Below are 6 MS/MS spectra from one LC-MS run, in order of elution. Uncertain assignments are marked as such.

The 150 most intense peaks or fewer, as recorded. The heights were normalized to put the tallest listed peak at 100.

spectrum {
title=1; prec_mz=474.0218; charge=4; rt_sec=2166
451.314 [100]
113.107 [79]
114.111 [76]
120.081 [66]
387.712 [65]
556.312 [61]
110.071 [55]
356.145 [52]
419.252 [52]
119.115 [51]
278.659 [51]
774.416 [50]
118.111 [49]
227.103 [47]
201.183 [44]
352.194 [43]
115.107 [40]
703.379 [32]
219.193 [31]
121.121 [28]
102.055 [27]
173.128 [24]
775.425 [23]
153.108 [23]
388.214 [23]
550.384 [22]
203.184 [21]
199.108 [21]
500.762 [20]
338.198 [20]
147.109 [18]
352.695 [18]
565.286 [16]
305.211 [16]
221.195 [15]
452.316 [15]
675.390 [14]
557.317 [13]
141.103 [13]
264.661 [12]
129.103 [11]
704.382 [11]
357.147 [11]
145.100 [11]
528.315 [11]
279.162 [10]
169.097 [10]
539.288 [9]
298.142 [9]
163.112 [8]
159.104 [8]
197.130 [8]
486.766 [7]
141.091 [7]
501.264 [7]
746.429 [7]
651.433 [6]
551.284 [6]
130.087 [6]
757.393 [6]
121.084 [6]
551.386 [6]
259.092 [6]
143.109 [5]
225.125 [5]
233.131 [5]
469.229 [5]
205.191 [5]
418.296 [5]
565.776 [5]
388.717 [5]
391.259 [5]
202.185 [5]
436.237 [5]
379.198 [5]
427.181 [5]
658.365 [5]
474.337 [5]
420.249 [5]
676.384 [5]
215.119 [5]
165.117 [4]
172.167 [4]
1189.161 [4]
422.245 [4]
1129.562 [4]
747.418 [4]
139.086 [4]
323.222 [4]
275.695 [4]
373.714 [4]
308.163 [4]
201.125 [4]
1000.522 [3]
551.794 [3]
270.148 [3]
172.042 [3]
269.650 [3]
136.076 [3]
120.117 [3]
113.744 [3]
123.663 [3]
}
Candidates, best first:
  [+304.2054]-NHFAPEELTVK[+304.2054] | 0.99
Chemical formula: C72[13C]14H137N21[15N]2O24
Monoisotopic mass: 1892.0617 Da
Matched intensity: 73%
Measured neutral mass: 1892.058 Da
Order taken from the database: none
Identified fragments:
451.31 → y1
550.38 → y2
275.70 → y2 2+
651.43 → y3
419.25 → b1
556.31 → b2
278.66 → b2 2+
703.38 → b3
352.19 → b3 2+
774.42 → b4
387.71 → b4 2+
436.24 → b5 2+
1000.52 → b6
500.76 → b6 2+
1129.56 → b7
565.29 → b7 2+
539.29 → b2-NH3
269.65 → b2-H2O 2+
270.15 → b2-NH3 2+
757.39 → b4-NH3
379.20 → b4-NH3 2+
391.26 → a1
528.32 → a2
675.39 → a3
141.10 → int(AP-CO)
169.10 → int(AP)
199.11 → int(PE-CO)
227.10 → int(PE)
259.09 → int(EE)
356.15 → int(PEE)
427.18 → int(APEE)
469.23 → int(PEEL)
102.06 → immonium E
110.07 → immonium H
305.21 → intact tag
113.11 → reporter ion
114.11 → reporter ion
115.11 → reporter ion
118.11 → reporter ion
119.12 → reporter ion
120.12 → reporter ion
121.12 → reporter ion
279.16 → b2 2+ iso1
352.70 → b3 2+ iso1
357.15 → int(PEE) iso1
388.21 → b4 2+ iso1
388.72 → b4 2+ iso2
452.32 → y1 iso1
501.26 → b6 2+ iso1
551.39 → y2 iso1
557.32 → b2 iso1
704.38 → b3 iso1
775.43 → b4 iso1

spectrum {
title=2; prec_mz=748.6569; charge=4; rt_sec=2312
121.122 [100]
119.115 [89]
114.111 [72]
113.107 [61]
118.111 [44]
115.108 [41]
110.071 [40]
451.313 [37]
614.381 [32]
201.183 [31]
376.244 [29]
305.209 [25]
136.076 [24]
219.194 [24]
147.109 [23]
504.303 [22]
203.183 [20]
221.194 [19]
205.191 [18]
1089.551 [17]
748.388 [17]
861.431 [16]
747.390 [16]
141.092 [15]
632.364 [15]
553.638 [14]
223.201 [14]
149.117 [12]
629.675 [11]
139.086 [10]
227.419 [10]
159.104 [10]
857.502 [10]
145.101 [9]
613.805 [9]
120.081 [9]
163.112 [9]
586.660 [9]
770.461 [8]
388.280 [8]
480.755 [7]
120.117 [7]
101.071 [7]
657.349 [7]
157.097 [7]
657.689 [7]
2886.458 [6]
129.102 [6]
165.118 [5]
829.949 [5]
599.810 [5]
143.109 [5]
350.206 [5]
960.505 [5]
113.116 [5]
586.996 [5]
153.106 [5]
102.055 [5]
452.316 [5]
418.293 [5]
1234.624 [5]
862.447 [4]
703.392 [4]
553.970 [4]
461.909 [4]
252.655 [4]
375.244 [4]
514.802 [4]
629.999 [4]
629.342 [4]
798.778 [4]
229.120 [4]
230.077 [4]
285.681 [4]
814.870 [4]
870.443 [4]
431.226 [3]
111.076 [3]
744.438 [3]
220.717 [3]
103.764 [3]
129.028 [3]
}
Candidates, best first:
  [+304.2054]-AQQNN[+0.9840]VEHK[+304.2054]VETFSGVYK[+304.2054] | 0.70
  [+304.2054]-AQQN[+0.9840]NVEHK[+304.2054]VETFSGVYK[+304.2054] | 0.30
The fragments leave the site open.
Measured neutral mass: 2990.598 Da
Identified fragments (top candidate):
451.31 → y1
614.38 → y2
770.46 → y4
857.50 → y5
376.24 → b1
504.30 → b2
632.36 → b3
861.43 → b5
960.51 → b6
1089.55 → b7
613.81 → b8 2+
829.95 → b9 2+
553.64 → b9 3+
586.66 → b10 3+
629.68 → b11 3+
129.10 → int(GV-CO)
157.10 → int(GV)
230.08 → int(NN[+0.9840])
101.07 → immonium Q
102.06 → immonium E
110.07 → immonium H
136.08 → immonium Y
305.21 → intact tag
113.11 → reporter ion
113.12 → reporter ion
114.11 → reporter ion
115.11 → reporter ion
118.11 → reporter ion
119.12 → reporter ion
120.12 → reporter ion
121.12 → reporter ion
111.08 → immonium H iso1
452.32 → y1 iso1
553.97 → b9 3+ iso1
587.00 → b10 3+ iso1

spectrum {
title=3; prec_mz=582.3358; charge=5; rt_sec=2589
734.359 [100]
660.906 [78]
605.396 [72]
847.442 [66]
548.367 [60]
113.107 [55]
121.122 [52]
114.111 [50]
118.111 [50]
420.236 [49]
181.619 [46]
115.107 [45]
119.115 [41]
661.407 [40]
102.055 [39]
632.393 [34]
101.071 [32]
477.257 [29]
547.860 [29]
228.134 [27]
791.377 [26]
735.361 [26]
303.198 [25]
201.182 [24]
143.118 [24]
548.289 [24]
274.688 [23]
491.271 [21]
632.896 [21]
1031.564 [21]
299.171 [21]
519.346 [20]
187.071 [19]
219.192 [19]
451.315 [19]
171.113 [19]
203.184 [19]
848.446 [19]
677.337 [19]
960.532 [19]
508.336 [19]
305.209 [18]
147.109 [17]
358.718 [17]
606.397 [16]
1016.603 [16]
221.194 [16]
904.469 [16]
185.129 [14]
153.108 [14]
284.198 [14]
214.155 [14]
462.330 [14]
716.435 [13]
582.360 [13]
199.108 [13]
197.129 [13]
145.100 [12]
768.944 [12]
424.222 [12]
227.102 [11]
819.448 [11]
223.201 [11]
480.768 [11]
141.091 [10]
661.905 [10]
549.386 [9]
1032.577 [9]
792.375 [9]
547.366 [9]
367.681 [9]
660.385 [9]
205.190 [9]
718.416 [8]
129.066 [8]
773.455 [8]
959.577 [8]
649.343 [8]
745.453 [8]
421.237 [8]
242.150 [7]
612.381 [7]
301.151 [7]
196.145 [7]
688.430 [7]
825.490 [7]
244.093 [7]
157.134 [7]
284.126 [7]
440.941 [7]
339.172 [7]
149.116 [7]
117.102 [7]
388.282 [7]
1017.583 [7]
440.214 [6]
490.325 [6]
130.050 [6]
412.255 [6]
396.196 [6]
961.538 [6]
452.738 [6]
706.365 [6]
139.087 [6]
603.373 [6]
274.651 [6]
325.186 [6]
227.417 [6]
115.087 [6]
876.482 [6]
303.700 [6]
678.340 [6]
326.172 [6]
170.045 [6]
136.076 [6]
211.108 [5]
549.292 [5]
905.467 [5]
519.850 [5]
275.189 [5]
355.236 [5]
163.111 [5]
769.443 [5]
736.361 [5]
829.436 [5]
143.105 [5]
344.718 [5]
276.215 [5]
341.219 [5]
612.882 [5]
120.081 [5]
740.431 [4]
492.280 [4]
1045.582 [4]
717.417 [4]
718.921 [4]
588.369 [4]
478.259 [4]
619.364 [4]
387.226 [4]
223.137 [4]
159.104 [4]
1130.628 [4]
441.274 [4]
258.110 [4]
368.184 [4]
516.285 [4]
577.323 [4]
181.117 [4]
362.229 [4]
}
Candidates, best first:
  [+304.2054]-DAGEGLLAVQITDPE[+57.0215]GK[+304.2054]PK[+304.2054] | 0.65
  [+304.2054]-DAGEGLLAVQITD[+57.0215]PEGK[+304.2054]PK[+304.2054] | 0.05
The fragments leave the site open.
Measured neutral mass: 2906.643 Da
Identified fragments (top candidate):
451.32 → y1
548.37 → y2
274.69 → y2 2+
519.35 → y4 2+
612.38 → y5 2+
660.91 → y6 2+
440.94 → y6 3+
718.42 → y7 2+
768.94 → y8 2+
825.49 → y9 2+
420.24 → b1
491.27 → b2
548.29 → b3
677.34 → b4
734.36 → b5
847.44 → b6
960.53 → b7
1031.56 → b8
1130.63 → b9
603.37 → y5-H2O 2+
829.44 → b6-H2O
649.34 → a4
706.37 → a5
819.45 → a6
244.09 → int(GEG)
299.17 → int(AVQ)
341.22 → int(VQI)
412.26 → int(LAVQ)
101.07 → immonium Q
102.06 → immonium E
305.21 → intact tag
113.11 → reporter ion
114.11 → reporter ion
115.11 → reporter ion
117.10 → reporter ion
118.11 → reporter ion
119.12 → reporter ion
121.12 → reporter ion
275.19 → y2 2+ iso1
421.24 → b1 iso1
441.27 → y6 3+ iso1
519.85 → y4 2+ iso1
549.29 → b3 iso1
612.88 → y5 2+ iso1
661.41 → y6 2+ iso1
661.91 → y6 2+ iso2
678.34 → b4 iso1
718.92 → y7 2+ iso1
735.36 → b5 iso1
736.36 → b5 iso2
769.44 → y8 2+ iso1
848.45 → b6 iso1
961.54 → b7 iso1

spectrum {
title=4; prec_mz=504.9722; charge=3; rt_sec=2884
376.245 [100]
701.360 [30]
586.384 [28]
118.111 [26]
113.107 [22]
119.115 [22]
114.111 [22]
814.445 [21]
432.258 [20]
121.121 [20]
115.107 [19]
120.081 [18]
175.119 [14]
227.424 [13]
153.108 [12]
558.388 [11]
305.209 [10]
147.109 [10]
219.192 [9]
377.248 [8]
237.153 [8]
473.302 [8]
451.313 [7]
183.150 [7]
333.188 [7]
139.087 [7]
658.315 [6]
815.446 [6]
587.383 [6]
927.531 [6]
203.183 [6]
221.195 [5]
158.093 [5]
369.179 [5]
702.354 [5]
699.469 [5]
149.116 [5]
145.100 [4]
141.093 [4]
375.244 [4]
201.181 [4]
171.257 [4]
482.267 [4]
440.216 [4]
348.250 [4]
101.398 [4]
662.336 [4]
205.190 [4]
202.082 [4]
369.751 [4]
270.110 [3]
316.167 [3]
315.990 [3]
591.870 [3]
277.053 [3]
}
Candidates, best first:
  [+304.2054]-APILIAT[-18.0106]DVASR | 0.55
  [+304.2054]-APILIATD[-18.0106]VASR | 0.30
The fragments leave the site open.
Measured neutral mass: 1511.895 Da
Identified fragments (top candidate):
175.12 → y1
333.19 → y3
432.26 → y4
701.36 → y7
814.45 → y8
927.53 → y9
376.25 → b1
473.30 → b2
586.38 → b3
699.47 → b4
158.09 → y1-NH3
316.17 → y3-NH3
348.25 → a1
558.39 → a3
270.11 → int(AT[-18.0106]D)
369.18 → int(AT[-18.0106]DV)
113.11 → reporter ion
114.11 → reporter ion
115.11 → reporter ion
118.11 → reporter ion
119.12 → reporter ion
121.12 → reporter ion
377.25 → b1 iso1
587.38 → b3 iso1
815.45 → y8 iso1

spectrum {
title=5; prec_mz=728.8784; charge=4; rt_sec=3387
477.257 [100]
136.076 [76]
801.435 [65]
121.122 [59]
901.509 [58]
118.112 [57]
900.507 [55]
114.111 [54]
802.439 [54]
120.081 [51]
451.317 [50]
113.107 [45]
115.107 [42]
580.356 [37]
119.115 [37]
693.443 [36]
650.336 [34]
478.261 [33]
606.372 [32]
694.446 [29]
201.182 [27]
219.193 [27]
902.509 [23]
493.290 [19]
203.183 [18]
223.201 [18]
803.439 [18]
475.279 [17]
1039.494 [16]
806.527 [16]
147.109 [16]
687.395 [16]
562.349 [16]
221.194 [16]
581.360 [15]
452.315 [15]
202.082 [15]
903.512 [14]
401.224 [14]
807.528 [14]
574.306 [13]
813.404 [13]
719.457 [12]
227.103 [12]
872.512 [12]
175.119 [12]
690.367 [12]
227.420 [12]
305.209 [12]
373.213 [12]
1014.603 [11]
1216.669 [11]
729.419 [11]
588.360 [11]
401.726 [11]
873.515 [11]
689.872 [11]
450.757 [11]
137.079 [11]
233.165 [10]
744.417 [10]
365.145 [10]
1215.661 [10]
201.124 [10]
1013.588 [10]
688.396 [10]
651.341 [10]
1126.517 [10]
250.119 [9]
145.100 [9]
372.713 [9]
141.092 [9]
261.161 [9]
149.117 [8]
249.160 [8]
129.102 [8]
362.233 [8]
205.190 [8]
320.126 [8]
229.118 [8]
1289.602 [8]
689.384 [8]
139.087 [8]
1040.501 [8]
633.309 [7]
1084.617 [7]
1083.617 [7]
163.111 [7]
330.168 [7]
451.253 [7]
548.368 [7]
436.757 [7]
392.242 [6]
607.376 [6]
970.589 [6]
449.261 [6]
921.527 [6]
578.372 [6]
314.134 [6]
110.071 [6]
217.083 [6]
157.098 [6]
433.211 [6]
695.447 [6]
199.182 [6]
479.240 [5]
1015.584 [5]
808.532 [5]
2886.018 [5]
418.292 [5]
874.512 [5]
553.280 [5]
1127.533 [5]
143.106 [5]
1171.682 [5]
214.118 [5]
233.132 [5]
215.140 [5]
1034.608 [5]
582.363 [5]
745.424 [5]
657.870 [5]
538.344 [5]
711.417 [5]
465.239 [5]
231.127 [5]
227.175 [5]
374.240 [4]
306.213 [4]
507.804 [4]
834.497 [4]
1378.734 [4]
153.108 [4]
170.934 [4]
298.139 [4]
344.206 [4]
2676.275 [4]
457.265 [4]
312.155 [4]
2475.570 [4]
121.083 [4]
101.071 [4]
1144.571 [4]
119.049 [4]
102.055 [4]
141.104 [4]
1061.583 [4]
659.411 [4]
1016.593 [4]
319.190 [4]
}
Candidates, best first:
  [+304.2054]-STLIN[+0.9840]SLFLTDLYSPEYPGPSHR | 0.99
Chemical formula: C126[13C]7H202N31[15N]O41
Monoisotopic mass: 2911.4910 Da
Matched intensity: 31%
Measured neutral mass: 2911.484 Da
Order taken from the database: F8-L12, P15-E16, G19-H22
Identified fragments:
175.12 → y1
553.28 → y5
650.34 → y6
813.40 → y7
1039.49 → y9
1126.52 → y10
1289.60 → y11
392.24 → b1
493.29 → b2
606.37 → b3
719.46 → b4
834.50 → b5
921.53 → b6
1034.61 → b7
479.24 → y4-NH3
633.31 → y6-NH3
475.28 → b2-H2O
588.36 → b3-H2O
578.37 → a3
312.16 → int(LTD-H2O)
314.13 → int(SPE)
330.17 → int(LTD)
374.24 → int(LFL)
102.06 → immonium E
110.07 → immonium H
136.08 → immonium Y
113.11 → reporter ion
114.11 → reporter ion
115.11 → reporter ion
118.11 → reporter ion
119.12 → reporter ion
121.12 → reporter ion
137.08 → immonium Y iso1
607.38 → b3 iso1
651.34 → y6 iso1
1040.50 → y9 iso1

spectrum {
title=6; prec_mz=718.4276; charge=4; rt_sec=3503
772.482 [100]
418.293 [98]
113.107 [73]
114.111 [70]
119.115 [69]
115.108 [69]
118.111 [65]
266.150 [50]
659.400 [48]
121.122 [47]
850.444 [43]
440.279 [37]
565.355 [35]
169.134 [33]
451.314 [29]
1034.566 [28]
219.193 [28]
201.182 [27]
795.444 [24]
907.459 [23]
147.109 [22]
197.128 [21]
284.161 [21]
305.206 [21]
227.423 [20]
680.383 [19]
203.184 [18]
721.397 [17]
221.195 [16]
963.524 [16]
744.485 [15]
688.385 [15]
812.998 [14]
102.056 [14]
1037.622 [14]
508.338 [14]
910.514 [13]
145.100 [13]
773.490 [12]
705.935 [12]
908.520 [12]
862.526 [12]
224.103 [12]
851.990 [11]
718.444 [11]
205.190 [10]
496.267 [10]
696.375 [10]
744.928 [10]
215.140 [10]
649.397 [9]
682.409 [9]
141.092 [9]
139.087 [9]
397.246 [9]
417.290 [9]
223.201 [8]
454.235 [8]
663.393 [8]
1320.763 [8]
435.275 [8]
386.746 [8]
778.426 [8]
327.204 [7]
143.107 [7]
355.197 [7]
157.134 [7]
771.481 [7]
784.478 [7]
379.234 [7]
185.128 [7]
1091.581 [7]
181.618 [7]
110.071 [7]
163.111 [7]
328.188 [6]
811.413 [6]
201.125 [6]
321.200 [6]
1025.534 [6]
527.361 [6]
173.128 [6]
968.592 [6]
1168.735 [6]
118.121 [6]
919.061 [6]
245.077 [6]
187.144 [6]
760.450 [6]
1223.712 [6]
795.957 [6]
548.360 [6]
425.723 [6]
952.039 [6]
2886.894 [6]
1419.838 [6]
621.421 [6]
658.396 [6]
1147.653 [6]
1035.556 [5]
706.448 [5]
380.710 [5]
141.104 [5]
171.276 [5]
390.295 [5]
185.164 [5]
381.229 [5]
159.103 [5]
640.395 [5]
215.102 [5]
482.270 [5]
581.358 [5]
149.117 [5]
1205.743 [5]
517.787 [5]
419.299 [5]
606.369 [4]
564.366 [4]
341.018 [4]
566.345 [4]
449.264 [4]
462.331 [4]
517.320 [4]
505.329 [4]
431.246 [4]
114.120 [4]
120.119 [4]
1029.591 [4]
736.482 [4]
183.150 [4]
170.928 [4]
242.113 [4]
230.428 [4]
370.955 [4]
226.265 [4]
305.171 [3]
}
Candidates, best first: unknown
Measured neutral mass: 2869.681 Da

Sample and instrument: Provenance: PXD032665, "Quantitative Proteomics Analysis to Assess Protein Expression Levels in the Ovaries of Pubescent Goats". Sample from Capra hircus. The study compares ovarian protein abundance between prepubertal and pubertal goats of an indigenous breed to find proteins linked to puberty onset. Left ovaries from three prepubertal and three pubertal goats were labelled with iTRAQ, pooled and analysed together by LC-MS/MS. Experimental condition: strain: Anhui white goat; material: ovary; itraq mix: prepubertal and pubertal ovaries. The peptides come from proteins digested with trypsin. Mass spectrometer: Q Exactive HF.